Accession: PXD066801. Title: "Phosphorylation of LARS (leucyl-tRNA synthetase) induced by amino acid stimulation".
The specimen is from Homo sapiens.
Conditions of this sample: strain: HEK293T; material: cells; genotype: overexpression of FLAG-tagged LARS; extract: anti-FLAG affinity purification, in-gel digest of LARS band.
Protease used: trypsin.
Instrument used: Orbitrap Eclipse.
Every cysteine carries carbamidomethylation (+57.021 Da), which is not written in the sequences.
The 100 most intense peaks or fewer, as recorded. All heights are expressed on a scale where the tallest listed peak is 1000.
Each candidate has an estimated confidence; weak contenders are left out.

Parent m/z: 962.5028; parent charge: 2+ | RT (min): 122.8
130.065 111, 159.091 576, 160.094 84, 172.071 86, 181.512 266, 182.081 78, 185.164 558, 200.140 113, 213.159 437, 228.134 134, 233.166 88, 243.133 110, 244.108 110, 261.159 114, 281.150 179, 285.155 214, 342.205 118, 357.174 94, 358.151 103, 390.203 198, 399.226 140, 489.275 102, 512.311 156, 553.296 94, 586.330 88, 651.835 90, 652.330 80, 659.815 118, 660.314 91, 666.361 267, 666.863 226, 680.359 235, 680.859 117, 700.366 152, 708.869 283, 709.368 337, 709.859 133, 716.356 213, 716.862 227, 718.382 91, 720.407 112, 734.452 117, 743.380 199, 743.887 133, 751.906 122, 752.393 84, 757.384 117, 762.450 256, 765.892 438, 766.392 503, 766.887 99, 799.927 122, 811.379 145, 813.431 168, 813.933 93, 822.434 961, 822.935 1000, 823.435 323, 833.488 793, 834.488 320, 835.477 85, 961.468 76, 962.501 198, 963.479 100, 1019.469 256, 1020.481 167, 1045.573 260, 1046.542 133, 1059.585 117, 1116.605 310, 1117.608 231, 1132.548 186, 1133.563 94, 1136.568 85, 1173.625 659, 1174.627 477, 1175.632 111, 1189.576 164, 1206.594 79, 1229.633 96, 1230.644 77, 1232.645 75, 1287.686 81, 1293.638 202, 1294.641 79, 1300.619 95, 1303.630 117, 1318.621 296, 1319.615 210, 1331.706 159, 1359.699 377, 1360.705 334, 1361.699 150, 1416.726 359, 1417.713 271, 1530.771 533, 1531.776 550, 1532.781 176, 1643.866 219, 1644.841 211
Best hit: LVEGILHAPDAGWGNLVY
Certainty: firm
Molecular formula: C90H134N22O25; Monoisotopic mass: 1922.9890 Da; Error: +1.0 ppm; Intensity explained: 66%; Protein: TAR DNA-binding protein 43 (TARDBP, Q13148); Protein's organism: Homo sapiens; Cleavage: one end was not made by the enzyme
Marked peaks: [(822.935, "b16²⁺ M+1"), (822.434, "b16²⁺"), (833.488, "b8"), (1173.625, "b12"), (159.091, "immonium W"), (185.164, "a2"), (1531.776, "b15 M+1"), (1530.771, "b15"), (766.392, "b15²⁺ M+1"), (1174.627, "b12 M+1"), (765.892, "b15²⁺"), (213.159, "b2"), (1359.699, "b13"), (1416.726, "b14"), (709.368, "b14²⁺ M+1"), (1360.705, "b13 M+1"), (823.435, "b16²⁺ M+2"), (834.488, "b8 M+1"), (1116.605, "b11"), (708.869, "b14²⁺"), (1045.573, "b10"), (762.450, "b7"), (680.359, "b13²⁺"), (1117.608, "b11 M+1"), (1643.866, "b16"), (285.155, "GNL internal"), (962.501, "precursor²⁺"), (281.150, "y2"), (1532.781, "b15 M+2"), (813.431, "b16-H2O²⁺"), (1331.706, "a13"), (512.311, "b5"), (1361.699, "b13 M+2"), (399.226, "b4"), (228.134, "NL internal"), (342.205, "b3"), (757.384, "b15-NH3²⁺"), (680.859, "b13²⁺ M+1"), (200.140, "NL-CO internal"), (1175.632, "b12 M+2"), (244.108, "GW internal"), (358.151, "WGN internal"), (813.933, "b16-H2O²⁺ M+1"), (172.071, "GN internal"), (160.094, "immonium W M+1"), (182.081, "y1")]